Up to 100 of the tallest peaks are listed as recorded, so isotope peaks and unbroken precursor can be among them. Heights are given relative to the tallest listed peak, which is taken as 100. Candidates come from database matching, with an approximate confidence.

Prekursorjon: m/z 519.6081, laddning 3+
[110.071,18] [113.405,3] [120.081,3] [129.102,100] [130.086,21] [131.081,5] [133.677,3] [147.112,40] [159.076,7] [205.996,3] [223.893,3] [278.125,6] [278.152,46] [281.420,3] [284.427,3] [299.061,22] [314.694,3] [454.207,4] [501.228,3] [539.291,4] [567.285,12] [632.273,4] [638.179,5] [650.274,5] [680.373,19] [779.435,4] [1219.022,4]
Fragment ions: 147.112 = y1 +K, 278.152 = y2 +M, 650.274 = y5 +QED, 159.076 = b2 +TG, 454.207 = b5 +THG, 567.285 = b6 +L, 680.373 = b7 +L, 779.435 = b8 +V, 129.102 = y1-H2O, 130.086 = y1-NH3, 632.273 = y5-H2O, 131.081 = a2, 539.291 = a6, 501.228 = int KQED, 110.071 = Imm-H
Suggested sequence: TGTHGLLVKQEDMK (confidence 0.99)
PTMs: none
Monoisotopic mass: 1555.8028 Da
Bonds covered: 8 of 13
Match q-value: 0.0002
Neutral mass: 1555.802 Da

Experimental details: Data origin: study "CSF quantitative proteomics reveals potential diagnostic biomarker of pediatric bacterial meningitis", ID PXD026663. The sample material stems from Homo sapiens. Experimental condition: material: cerebrospinal fluid. Cleavage enzyme: trypsin. Note that the instrument was Q Exactive. Processing: isotope clusters collapsed and converted to charge 1; other peaks left as measured.